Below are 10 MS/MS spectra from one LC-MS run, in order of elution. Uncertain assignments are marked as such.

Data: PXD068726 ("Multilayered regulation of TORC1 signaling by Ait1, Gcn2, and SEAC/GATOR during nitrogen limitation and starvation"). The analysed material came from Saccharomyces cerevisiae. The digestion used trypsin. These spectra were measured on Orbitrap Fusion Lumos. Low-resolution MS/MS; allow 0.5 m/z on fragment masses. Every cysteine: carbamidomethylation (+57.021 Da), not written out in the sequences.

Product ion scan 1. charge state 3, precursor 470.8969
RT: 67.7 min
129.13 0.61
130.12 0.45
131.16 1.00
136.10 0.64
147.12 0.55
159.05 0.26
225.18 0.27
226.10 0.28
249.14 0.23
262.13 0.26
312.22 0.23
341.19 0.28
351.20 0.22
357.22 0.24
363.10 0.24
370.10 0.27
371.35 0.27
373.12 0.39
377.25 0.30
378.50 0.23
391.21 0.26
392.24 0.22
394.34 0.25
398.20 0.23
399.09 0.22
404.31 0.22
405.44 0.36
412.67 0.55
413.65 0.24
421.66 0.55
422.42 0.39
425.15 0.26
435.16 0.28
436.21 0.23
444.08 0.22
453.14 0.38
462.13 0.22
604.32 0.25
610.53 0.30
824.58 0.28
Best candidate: SAS(ph)SSSTINHVLK, probability 45%; alternatively SASS(ph)SSTINHVLK, probability 20%; alternatively S(ph)ASSSSTINHVLK, probability 15%; alternatively SASSS(ph)STINHVLK, probability 10%
The peaks do not settle the modification site.
Labelled peaks under the best match: y_1 +K 147.12; y_5 610.53; y_7 +TI 824.58; y_7^2 412.67; b_2 +SA 159.05; y_1-18 129.13; y_3-18 341.19; a_2 131.16

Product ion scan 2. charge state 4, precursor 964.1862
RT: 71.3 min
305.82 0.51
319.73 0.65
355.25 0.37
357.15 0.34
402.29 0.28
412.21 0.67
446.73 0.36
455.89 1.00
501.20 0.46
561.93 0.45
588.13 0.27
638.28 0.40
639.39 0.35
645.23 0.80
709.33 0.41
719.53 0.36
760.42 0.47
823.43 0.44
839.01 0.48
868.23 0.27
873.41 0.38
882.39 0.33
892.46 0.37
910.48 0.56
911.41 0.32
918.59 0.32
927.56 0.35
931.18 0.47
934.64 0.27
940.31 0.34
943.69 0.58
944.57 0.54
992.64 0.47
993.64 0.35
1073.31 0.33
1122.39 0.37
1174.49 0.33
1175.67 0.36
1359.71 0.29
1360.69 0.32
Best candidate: RAEGSHANSPDSSNSNGTTPIS(ph)TKDSSSQLDNELNR, probability 35%; alternatively RAEGSHANSPDSSNSNGTT(ph)PISTKDSSSQLDNELNR, probability 15%; alternatively RAEGSHANSPDSSNSNGTTPIST(ph)KDSSSQLDNELNR, probability 15%; alternatively RAEGSHANSPDSSNSNGTTPISTKDS(ph)SSQLDNELNR, probability 10%
The peaks do not settle the modification site.
Labelled peaks under the best match: y_3 +LNR 402.29; y_5 +NE 645.23; y_6 +D 760.42; y_7 +L 873.41; y_10 +SSQ 1175.67; y_10^2 588.13; y_17^2 992.64; b_3 +RAE 357.15; b_5 +GS 501.20; b_6 +H 638.28; b_6^2 319.73; b_7 +A 709.33; b_7^2 355.25; b_8 +N 823.43; b_8^2 412.21; b_9 +S 910.48; b_9^2 455.89; b_11^2 +PD 561.93; y_12-18 1359.71; b_11 or y_20^2 1122.39; b_9 iso1 911.41

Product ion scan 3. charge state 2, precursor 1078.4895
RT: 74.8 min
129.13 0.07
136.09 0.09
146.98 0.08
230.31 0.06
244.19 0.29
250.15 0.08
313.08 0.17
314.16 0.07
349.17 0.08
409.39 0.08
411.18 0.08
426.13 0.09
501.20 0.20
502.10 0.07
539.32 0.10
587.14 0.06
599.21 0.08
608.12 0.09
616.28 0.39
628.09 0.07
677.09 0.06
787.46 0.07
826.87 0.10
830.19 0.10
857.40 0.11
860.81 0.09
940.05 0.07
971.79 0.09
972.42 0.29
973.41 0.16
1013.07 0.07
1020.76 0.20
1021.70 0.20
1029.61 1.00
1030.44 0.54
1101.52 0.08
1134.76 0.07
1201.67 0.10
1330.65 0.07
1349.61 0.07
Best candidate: RTAGDDGALDQTENTSIS(ph)PK, probability 90%; alternatively RTAGDDGALDQTENTS(ph)ISPK, probability 5%
The peaks do not settle the modification site.
Modified residues: phosphorylation on S18
Explained intensity: 55%
Labelled peaks under the best match: y_1 +K 146.98; y_2 +P 244.19; y_3 +S(ph) 411.18; b_5 501.20; b_6 +D 616.28; b_10 972.42; b_13 +QTE 1330.65; y_3-98 313.08; y_4-98 426.13; b_6-17 599.21; a_2 230.31; b_9 or y_8-98 857.40; y_11-98 or b_12 1201.67; precursor-98^2 1029.61; b_5 iso1 502.10; b_10 iso1 973.41

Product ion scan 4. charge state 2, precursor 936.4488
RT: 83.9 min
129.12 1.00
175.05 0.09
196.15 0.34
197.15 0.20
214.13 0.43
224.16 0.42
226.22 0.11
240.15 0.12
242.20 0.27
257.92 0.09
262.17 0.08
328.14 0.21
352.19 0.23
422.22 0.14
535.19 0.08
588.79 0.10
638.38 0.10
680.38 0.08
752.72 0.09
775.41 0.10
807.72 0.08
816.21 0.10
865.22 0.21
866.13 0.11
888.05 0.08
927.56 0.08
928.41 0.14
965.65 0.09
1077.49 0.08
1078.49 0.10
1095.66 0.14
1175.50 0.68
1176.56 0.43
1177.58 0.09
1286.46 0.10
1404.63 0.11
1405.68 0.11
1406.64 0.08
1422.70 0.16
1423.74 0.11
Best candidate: QLKPTEPNVSY(ph)ICSR, probability 50%; alternatively QLKPTEPNVS(ph)YICSR, probability 45%
The peaks do not settle the modification site.
Labelled peaks under the best match: y_1 +R 175.05; y_2 +S 262.17; y_3 +C 422.22; y_4 +I 535.19; y_6 +SY(ph) 865.22; y_8 +NV 1078.49; y_9 +P 1175.50; y_11 +TE 1405.68; y_13^2 +KP 816.21; b_2 +QL 242.20; y_10-18 1286.46; y_13-17^2 807.72; b_2-18 224.16; b_3-18 352.19; b_6-17 680.38; a_2 214.13; a_12 1422.70; precursor-18^2 927.56; y_6 iso1 866.13; y_9 iso1 1176.56; y_11 iso1 1406.64

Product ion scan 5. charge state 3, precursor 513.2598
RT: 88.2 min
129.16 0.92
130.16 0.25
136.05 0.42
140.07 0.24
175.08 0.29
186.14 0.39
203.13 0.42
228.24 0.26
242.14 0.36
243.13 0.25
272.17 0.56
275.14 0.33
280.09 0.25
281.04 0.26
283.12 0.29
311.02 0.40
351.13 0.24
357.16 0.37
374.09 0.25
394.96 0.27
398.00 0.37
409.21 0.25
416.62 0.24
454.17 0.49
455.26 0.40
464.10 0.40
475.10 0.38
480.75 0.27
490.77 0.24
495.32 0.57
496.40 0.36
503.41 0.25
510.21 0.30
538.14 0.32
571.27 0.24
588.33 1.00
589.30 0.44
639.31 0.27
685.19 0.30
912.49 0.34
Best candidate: T(ph)ESPLENVAELKK, probability 55%; alternatively TES(ph)PLENVAELKK, probability 45%
The peaks do not settle the modification site.
Labelled peaks under the best match: y_2 +KK 275.14; y_5 +AEL 588.33; b_2 +T(ph)E 311.02; b_3 +S 398.00; b_5-98 510.21; b_6-98 639.31; a_2 283.12; y_5-17 or y_10^2 571.27; precursor-98^3 480.75; y_5 iso1 589.30

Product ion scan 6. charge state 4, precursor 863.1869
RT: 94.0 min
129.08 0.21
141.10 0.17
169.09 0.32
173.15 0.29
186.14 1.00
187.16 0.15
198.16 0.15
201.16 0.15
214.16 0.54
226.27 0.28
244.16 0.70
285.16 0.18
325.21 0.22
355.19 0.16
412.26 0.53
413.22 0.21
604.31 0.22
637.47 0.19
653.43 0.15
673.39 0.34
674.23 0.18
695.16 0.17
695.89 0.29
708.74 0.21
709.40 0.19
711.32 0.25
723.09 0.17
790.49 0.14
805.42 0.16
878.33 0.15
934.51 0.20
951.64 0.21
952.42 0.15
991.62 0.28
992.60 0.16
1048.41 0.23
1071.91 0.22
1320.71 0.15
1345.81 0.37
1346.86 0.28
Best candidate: NVASGAPVQKEEPEQEEIAPSLPS(ph)RNSIPAPK, probability 50%; alternatively NVASGAPVQKEEPEQEEIAPS(ph)LPSRNSIPAPK, probability 35%; alternatively NVASGAPVQKEEPEQEEIAPSLPSRNS(ph)IPAPK, probability 5%
The peaks do not settle the modification site.
Labelled peaks under the best match: y_2 +PK 244.16; y_4 +PA 412.26; y_21^3 790.49; b_2 +NV 214.16; b_3 +A 285.16; y_1-18 129.08; y_13-98 1345.81; y_13-98^2 673.39; b_4-17 355.19; a_2 186.14; b_10-18 or y_17-18^2 934.51; y_19^2 or y_20-98^2 1071.91; y_4 iso1 413.22; y_13-98 iso1 1346.86

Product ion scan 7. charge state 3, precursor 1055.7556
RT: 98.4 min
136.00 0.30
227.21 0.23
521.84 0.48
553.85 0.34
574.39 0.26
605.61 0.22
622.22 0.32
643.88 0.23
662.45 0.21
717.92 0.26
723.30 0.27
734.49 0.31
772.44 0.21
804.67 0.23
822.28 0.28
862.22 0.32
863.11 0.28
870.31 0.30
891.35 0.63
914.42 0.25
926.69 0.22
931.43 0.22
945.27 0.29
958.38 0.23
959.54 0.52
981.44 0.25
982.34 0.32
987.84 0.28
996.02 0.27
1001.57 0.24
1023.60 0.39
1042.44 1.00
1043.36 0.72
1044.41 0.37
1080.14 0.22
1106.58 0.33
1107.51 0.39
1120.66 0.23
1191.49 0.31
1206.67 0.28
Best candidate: S(ph)DEEHTFETADAGSSAT(ph)YPM(ox)QCSALRK, probability 20%; alternatively S(ph)DEEHTFETADAGSS(ph)ATYPM(ox)QCSALRK, probability 15%; alternatively S(ph)DEEHT(ph)FETADAGSSATYPM(ox)QCSALRK, probability 10%; alternatively S(ph)DEEHTFET(ph)ADAGSSATYPM(ox)QCSALRK, probability 10%
The peaks do not settle the modification site.
Labelled peaks under the best match: y_5 574.39; y_6 +C 734.49; y_7 +Q 862.22; y_9 +PM(ox) 1106.58; y_9^2 553.85; y_13^2 804.67; y_20^2 1120.66; b_18-98^2 981.44; imm(Y) 136.00

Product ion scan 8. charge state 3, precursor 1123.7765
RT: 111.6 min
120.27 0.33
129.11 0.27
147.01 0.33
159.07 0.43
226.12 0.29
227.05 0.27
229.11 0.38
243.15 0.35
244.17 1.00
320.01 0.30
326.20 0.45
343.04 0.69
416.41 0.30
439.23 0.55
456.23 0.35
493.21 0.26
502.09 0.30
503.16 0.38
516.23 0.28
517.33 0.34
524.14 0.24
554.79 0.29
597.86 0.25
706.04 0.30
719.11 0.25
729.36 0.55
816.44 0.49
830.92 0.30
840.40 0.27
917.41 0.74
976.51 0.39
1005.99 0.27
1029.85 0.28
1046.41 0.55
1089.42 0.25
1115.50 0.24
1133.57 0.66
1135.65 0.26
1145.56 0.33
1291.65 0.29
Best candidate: NNNINS(ph)NSDDDDDEFGDFQSETSPDTTAPK, probability 50%; alternatively NNNINSNS(ph)DDDDDEFGDFQSETSPDTTAPK, probability 30%; alternatively NNNINSNSDDDDDEFGDFQS(ph)ETSPDTTAPK, probability 5%
The peaks do not settle the modification site.
Labelled peaks under the best match: y_1 +K 147.01; y_2 +P 244.17; y_4 +TA 416.41; y_5 +T 517.33; y_7 +PD 729.36; y_8 +S 816.44; y_9 +T 917.41; y_10 +E 1046.41; y_10^2 524.14; y_11 +S 1133.57; b_2 +NN 229.11; b_3 +N 343.04; b_4 +I 456.23; y_1-18 129.11; y_2-18 226.12; y_11-18 1115.50; b_4-17 439.23; b_8-98 840.40; b_18-98^2 1005.99; imm(F) 120.27

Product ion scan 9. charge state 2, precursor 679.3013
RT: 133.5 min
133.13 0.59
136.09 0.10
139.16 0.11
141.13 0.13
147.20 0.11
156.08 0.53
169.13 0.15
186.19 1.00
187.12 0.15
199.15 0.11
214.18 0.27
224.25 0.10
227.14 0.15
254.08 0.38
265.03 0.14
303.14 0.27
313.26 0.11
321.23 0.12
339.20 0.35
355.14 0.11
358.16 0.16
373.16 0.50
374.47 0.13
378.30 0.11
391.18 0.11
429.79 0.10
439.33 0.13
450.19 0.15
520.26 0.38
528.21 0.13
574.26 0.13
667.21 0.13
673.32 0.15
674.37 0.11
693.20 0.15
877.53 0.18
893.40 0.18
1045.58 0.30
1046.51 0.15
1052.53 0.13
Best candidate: S(ph)PSITVNEFFH, probability 98%
Modified residues: phosphorylation on S1
Explained intensity: 21%
Labelled peaks: y_1 +H 156.08; y_2 +F 303.14; y_3 +F 450.19; y_5 +NE 693.20; y_7 +TV 893.40; b_2 +S(ph)P 265.03; b_3-98 254.08

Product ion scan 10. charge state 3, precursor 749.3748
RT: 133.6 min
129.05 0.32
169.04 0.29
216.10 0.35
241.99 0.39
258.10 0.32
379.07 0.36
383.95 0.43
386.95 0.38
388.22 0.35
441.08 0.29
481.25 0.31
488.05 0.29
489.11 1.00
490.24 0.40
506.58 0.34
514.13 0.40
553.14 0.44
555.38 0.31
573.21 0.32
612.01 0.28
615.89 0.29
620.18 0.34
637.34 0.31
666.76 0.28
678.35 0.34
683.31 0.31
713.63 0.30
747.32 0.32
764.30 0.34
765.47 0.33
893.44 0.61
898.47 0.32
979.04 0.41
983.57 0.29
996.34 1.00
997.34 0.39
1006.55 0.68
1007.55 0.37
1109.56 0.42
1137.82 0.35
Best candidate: RSQS(ph)ELTNLMIEQFTLQK, probability 55%; alternatively RS(ph)QSELTNLMIEQFTLQK, probability 25%; alternatively RSQSELT(ph)NLMIEQFTLQK, probability 15%
The peaks do not settle the modification site.
Labelled peaks under the best match: y_3 +LQK 388.22; y_4 +T 489.11; y_6 +QF 764.30; y_7 +E 893.44; y_8 +I 1006.55; b_8 996.34; b_9 +L 1109.56; b_9^2 555.38; b_4-98 441.08; b_8-98 898.47; b_10-18^2 612.01; a_2 216.10; a_1 or y_1-18 129.05; y_11^2 or b_6-98 683.31; y_4 iso1 490.24; b_8 iso1 997.34; y_8 iso1 1007.55